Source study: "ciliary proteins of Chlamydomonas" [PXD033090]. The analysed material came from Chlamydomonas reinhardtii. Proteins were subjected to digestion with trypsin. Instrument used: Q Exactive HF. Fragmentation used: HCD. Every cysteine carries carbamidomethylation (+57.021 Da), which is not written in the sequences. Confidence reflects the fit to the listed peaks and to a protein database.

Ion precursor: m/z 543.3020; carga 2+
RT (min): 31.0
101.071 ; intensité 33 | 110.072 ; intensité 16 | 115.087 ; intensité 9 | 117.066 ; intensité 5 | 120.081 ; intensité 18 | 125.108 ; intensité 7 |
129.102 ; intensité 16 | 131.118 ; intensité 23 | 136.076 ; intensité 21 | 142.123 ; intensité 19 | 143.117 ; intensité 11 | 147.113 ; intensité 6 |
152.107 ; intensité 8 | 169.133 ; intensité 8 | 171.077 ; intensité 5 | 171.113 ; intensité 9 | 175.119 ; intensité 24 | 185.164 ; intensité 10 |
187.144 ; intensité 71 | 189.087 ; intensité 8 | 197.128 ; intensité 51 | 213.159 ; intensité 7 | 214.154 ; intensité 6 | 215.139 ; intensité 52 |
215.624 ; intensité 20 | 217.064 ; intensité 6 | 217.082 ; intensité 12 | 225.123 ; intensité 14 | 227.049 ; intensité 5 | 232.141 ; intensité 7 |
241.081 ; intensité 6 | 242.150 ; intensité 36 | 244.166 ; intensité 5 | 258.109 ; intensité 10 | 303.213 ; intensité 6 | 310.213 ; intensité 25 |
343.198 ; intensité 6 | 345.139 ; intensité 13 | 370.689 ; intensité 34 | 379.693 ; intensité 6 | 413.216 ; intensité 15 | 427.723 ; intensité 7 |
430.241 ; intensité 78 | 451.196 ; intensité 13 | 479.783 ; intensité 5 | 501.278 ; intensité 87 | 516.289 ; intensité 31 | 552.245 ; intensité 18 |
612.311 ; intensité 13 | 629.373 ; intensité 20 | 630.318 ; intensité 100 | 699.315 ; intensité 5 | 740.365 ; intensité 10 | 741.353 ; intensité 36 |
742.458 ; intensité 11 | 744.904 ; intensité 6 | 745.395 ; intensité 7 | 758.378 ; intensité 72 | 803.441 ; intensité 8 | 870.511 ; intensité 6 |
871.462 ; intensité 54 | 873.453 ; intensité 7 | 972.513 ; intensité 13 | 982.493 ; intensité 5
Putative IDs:
- LTLQEAPTGR	0.99
Modifications: none
Intensity explained: 66%
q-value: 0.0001
From protein: adenylate kinase (CHLRE_12g519950v5, A0A2K3D425)
Residues: 2178-2187
Species: Chlamydomonas reinhardtii
Measured neutral mass: 1084.589 Da
Marked peaks: [(101.071, "imm. Q"), (175.119, "y1"), (187.144, "a2"), (197.128, "b2-H2O"), (214.154, "LQ-CO internal"), (215.139, "b2"), (232.141, "y2"), (242.150, "LQ internal"), (258.109, "QE internal"), (310.213, "b3-H2O"), (343.198, "TLQ internal"), (370.689, "y7-H2O(2+)"), (379.693, "y7(2+)"), (413.216, "y4-NH3"), (427.723, "y8-NH3(2+)"), (430.241, "y4"), (501.278, "y5"), (612.311, "y6-H2O"), (630.318, "y6"), (740.365, "y7-H2O"), (741.353, "y7-NH3"), (758.378, "y7"), (871.462, "y8"), (972.513, "y9")]